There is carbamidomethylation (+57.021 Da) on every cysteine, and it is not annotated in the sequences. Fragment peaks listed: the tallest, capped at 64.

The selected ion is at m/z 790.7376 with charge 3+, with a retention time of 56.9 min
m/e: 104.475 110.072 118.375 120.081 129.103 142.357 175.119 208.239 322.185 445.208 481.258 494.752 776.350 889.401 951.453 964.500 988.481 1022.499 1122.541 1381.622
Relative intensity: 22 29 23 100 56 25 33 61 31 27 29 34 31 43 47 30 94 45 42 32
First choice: M[Oxidation]ATERGNLVFLTGSAQNIEFR [highly likely]
Modifications: oxidation on M1
Chemical formula: C102H164N30O33S
Theoretical neutral mass: 2369.1798 Da
Error: +4.7 ppm
Share of listed intensity explained: 50%
Bond coverage: 7 of 20
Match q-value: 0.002
Protein: Cubilin (CUBN, O60494)
Residues whose order the peaks leave open: M1-N7, F10-L11, T12-G13, S14-E19
Ions assigned: 175.12: y1, 322.19: y2, 964.50: y8, 1122.54: y10, 776.35: b7, 445.21: b8²⁺, 988.48: b9, 494.75: b9²⁺, 120.08: immonium F

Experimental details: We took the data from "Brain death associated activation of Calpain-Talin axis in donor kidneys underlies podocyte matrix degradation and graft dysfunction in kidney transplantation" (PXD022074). Organism of origin: Homo sapiens. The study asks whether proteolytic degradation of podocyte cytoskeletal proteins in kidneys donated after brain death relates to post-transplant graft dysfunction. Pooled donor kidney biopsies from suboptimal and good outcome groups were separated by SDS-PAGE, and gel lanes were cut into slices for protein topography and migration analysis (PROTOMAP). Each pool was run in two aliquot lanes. Conditions of this sample: run type: fraction series; material: kidney cortex biopsy, pooled; fraction: gel slice 01. Protease used: trypsin. Instrument for these spectra: Q Exactive HF.